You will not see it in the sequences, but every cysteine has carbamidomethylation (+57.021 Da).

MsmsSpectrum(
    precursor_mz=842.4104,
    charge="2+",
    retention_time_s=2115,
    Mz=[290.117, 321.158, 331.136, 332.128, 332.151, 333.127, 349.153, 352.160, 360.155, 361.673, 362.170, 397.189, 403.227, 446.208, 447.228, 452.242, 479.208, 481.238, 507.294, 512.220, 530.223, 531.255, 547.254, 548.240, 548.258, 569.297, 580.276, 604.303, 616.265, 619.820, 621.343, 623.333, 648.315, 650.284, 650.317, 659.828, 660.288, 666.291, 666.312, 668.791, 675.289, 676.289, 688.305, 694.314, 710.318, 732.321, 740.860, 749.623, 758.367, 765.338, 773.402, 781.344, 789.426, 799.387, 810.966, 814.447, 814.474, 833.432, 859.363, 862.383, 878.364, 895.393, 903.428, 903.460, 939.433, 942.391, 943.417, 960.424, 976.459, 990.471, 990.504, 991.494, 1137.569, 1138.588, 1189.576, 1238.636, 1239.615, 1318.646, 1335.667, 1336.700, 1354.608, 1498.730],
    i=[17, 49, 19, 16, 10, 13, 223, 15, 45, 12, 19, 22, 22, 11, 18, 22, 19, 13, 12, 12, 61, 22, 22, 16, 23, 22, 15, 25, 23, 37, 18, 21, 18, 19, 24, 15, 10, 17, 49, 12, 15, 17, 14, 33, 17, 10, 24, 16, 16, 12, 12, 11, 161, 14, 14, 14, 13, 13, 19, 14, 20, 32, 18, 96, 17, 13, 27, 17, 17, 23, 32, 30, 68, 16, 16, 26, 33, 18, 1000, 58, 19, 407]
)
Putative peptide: NAYPTFSNPANFNVK, confident
PTMs: none
Chemical formula: C77H110N20O23
Theoretical neutral mass: 1682.8053 Da
Error: +0.6 ppm
Intensity explained: 71%
Cleavages seen: 9 of 14
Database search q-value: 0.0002
From protein: TonB-dependent receptor (CCNA_03248, A0A0H3CB68)
Position in protein: 277-291
Neutral mass: 1682.806 Da
Peak labels:
321.158  a3
331.136  b3-H2O
332.128  b3-NH3
349.153  b3
362.170  int. YPT
446.208  b4
452.242  y8²⁺
507.294  y4
530.223  b5-NH3
547.254  b5
569.297  y10²⁺
604.303  y5-NH3
619.820  y11²⁺
621.343  y5
659.828  y12-NH3²⁺
694.314  b6
740.860  y13-H2O²⁺
781.344  b7
789.426  y7
878.364  b8-NH3
895.393  b8
903.460  y8
990.504  y9
1137.569  y10
1238.636  y11
1318.646  y12-NH3
1335.667  y12
1498.730  y13

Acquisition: Species: Caulobacter vibrioides NA1000. Sample conditions: strain: NA1000; medium: PYE. Protease used: trypsin. Acquired on timsTOF Pro.